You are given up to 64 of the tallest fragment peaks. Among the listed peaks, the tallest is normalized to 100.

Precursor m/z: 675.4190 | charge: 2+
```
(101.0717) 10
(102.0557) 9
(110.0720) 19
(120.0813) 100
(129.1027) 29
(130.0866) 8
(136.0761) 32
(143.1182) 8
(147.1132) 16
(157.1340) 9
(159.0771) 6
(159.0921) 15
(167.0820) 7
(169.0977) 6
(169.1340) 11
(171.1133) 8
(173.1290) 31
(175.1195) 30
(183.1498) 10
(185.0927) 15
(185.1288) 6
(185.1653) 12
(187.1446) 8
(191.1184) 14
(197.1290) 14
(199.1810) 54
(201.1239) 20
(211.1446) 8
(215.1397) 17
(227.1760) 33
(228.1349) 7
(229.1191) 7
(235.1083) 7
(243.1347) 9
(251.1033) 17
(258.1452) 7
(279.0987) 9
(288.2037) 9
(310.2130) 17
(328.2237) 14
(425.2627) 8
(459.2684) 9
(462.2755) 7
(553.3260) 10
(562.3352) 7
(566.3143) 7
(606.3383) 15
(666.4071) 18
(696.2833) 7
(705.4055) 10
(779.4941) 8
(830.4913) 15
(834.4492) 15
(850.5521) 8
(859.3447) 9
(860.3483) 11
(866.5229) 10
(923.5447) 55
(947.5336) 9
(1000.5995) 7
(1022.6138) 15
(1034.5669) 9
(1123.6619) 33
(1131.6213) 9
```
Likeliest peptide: LITVGSILQHIR
Reliability: very strong
Next best: n/a
Mods: none
Bonds covered: 10 of 11
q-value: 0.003
Order taken from the database: none
Annotation: 175.12 is y1, 288.20 is y2, 425.26 is y3, 553.33 is y4, 666.41 is y5, 779.49 is y6, 866.52 is y7, 923.54 is y8, 462.28 is y8^2, 1022.61 is y9, 1123.66 is y10, 562.34 is y10^2, 227.18 is b2, 328.22 is b3, 310.21 is b3-H2O, 199.18 is a2, 258.15 is internal-TVG, 101.07 is immonium Q, 110.07 is immonium H

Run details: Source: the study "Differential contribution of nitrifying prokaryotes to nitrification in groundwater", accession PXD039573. Sample details: material: groundwater filter biomass (0.2 µm); setting: karstic carbonate rock aquifer groundwater; extract: phenol-chloroform protein extract, in-gel tryptic digest. Proteins were cut into peptides with trypsin. Setup: Q Exactive HF, HCD.